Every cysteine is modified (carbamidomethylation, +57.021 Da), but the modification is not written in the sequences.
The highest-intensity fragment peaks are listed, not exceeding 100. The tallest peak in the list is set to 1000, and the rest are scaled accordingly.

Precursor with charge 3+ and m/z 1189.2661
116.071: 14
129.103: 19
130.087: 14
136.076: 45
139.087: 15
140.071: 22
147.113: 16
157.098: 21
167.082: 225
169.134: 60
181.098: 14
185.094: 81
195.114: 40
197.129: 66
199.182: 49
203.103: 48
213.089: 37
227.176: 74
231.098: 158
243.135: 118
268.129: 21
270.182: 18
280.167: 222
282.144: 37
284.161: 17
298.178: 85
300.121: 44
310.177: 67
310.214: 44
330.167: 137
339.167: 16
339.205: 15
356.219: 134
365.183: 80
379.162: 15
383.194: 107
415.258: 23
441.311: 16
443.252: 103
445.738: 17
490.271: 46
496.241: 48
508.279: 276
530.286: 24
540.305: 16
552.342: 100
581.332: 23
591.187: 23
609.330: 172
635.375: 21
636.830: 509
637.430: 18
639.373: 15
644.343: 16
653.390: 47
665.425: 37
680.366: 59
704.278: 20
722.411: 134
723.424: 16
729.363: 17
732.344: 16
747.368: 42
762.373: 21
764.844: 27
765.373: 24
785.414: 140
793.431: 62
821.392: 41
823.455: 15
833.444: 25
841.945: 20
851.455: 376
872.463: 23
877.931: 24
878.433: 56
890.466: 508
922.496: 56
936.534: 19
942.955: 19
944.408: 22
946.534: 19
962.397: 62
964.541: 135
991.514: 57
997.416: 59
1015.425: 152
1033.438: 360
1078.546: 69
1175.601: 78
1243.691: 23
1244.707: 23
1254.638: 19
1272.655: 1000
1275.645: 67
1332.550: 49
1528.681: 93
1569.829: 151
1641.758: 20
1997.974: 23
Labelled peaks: [(147.11, "y1+"), (310.18, "y2+"), (508.28, "y4+"), (609.33, "y5+"), (890.47, "y8+"), (445.74, "y8++"), (991.51, "y9+"), (1078.55, "y10+"), (1175.60, "y11+"), (1272.66, "y12+"), (636.83, "y12++"), (1569.83, "y15+"), (785.41, "y15++"), (231.10, "b2+"), (330.17, "b3+"), (443.25, "b4+"), (530.29, "b5+"), (732.34, "b7+"), (962.40, "b9+"), (1033.44, "b10+"), (1332.55, "b13+"), (1528.68, "b15+"), (1641.76, "b16+"), (129.10, "y1-H2O+"), (130.09, "y1-NH3+"), (490.27, "y4-H2O+"), (872.46, "y8-H2O+"), (1254.64, "y12-H2O+"), (833.44, "y16-NH3++"), (213.09, "b2-H2O+"), (1015.43, "b10-H2O+"), (203.10, "a2+"), (415.26, "a4+"), (157.10, "int. SP-CO"), (167.08, "int. SP-H2O"), (169.13, "int. PV-CO"), (185.09, "int. SP"), (195.11, "int. PP"), (197.13, "int. PV"), (199.18, "int. IL-CO"), (227.18, "int. IL"), (243.14, "int. LE"), (280.17, "int. IPS-H2O"), (282.14, "int. PPS"), (284.16, "int. SPV"), (298.18, "int. IPS"), (300.12, "int. PDS"), (310.21, "int. PVI"), (356.22, "int. ILE"), (383.19, "int. PPST"), (496.24, "int. PDSPV"), (552.34, "int. PVILE"), (665.43, "int. PVILEI"), (136.08, "imm(Y)")]
Top candidate: TEVLSSDDDAPDSPVILEIPSLPPSTPPSTPTYK (secure)
Matched intensity: 77%
Bond coverage: 20 of 33
Source protein: Phosphatidate phosphatase LPIN3 (LPIN3, Q9BQK8)
Residues whose order the peaks leave open: T1-E2, S6-D7, P11-S13, P14-V15, L17-I19, P20-L22, P27-S29, P31-T32

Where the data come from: The analysed material came from Homo sapiens. The enzyme used for digestion was trypsin. Fragmented by HCD.